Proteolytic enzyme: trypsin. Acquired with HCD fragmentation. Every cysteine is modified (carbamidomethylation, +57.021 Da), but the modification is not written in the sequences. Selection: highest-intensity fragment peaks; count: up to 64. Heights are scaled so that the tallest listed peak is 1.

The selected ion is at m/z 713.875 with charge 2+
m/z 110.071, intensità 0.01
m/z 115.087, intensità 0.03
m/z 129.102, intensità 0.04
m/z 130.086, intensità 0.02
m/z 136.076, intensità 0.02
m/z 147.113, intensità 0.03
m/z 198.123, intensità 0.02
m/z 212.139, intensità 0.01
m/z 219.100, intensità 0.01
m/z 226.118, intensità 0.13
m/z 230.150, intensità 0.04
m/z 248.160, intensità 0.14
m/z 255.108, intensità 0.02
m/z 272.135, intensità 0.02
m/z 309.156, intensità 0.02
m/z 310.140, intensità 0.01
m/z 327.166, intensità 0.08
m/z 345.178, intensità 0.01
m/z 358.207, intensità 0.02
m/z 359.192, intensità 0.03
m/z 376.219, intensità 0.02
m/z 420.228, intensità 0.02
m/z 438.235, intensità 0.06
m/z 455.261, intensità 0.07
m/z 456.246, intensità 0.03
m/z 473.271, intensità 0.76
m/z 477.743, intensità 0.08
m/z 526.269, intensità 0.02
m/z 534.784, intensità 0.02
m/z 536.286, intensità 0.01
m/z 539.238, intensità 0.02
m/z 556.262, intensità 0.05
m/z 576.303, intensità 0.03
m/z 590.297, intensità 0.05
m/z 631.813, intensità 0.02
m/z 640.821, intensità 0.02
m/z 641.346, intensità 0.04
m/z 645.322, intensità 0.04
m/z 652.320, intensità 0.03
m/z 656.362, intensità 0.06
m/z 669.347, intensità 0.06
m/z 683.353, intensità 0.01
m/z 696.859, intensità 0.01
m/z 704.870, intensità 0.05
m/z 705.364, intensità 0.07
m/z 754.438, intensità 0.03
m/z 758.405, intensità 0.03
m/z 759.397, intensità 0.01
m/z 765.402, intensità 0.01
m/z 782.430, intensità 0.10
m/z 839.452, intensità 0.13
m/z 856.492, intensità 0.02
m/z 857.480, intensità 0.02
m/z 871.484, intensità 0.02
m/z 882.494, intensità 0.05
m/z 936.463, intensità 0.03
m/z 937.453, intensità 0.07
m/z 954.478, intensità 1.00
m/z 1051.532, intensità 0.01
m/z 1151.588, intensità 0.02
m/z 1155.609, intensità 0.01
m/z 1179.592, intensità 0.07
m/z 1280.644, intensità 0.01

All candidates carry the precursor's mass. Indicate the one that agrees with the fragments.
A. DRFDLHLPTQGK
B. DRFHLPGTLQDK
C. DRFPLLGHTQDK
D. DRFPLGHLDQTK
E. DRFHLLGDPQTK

Final answer: E, DRFHLLGDPQTK.

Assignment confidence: confident, 99%
Interpreted peaks: 110.071 (imm H), 129.102 (y1-18), 130.086 (y1-17), 147.113 (y1), 198.123 (int. PQ-28), 226.118 (int. PQ), 230.150 (y2-18), 248.160 (y2), 255.108 (b2-17), 272.135 (b2), 309.156 (int. PQT-18), 327.166 (int. PQT), 358.207 (y3-18), 359.192 (y3-17), 376.219 (y3), 420.228 (b7(2+)), 455.261 (y4-18), 456.246 (y4-17), 473.271 (y4), 477.743 (b8(2+)), 526.269 (b9(2+)), 539.238 (b4-17), 556.262 (b4), 590.297 (b10(2+)), 631.813 (b11-18(2+)), 640.821 (b11(2+)), 645.322 (y6), 652.320 (b5-17), 656.362 (y11(2+)), 669.347 (b5), 704.870 (precursor-18(2+)), 705.364 (precursor-17(2+)), 754.438 (a6), 758.405 (y7), 765.402 (b6-17), 782.430 (b6), 839.452 (b7), 871.484 (y8), 936.463 (b8-18), 937.453 (b8-17), 954.478 (b8), 1051.532 (b9), 1151.588 (a10), 1155.609 (y10), 1179.592 (b10), 1280.644 (b11)